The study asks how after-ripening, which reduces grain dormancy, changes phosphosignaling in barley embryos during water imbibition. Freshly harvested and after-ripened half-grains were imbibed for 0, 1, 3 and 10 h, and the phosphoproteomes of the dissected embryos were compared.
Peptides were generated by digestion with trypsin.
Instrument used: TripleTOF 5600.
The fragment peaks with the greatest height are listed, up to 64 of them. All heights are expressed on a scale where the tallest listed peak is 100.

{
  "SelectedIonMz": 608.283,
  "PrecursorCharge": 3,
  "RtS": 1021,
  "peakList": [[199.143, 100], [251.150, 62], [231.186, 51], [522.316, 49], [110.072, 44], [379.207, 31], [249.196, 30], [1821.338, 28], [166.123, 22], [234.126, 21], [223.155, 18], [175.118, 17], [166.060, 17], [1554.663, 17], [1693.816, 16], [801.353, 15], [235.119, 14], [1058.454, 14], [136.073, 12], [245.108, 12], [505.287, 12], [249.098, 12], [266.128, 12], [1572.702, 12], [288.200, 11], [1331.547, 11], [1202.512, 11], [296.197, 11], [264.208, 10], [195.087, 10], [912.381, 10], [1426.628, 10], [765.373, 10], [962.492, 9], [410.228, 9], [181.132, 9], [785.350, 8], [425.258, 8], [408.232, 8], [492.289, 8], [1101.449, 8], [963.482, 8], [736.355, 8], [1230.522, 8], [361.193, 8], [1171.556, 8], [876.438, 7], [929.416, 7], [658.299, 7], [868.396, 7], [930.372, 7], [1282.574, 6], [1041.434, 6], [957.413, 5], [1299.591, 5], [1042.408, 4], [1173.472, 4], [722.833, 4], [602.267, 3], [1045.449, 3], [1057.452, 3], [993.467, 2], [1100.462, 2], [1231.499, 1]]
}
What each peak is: 175.12: y1, 288.20: y2, 425.26: y3, 522.32: y4, 1058.45: y6, 1173.47: y7, 1230.52: y8, 1331.55: y9, 722.83: y10++, 1572.70: y11, 251.15: b2, 379.21: b3, 492.29: b4, 408.23: y3-NH3, 505.29: y4-NH3, 1041.43: y6-NH3, 1426.63: y10-H2O, 1554.66: y11-H2O, 361.19: b3-H2O, 876.44: b8-NH3, 223.16: a2, 602.27: parent-H2O+++, 235.12: int. PH, 110.07: Imm-H
Candidate peptides:
* LHQITGDQC(+305.07)PHLR (90%)
Formula: C74H119N25O25S2
Intensity explained: 42%
Bond coverage: 10 of 12
Stretches of unproven order: L1-H2, Q8-C9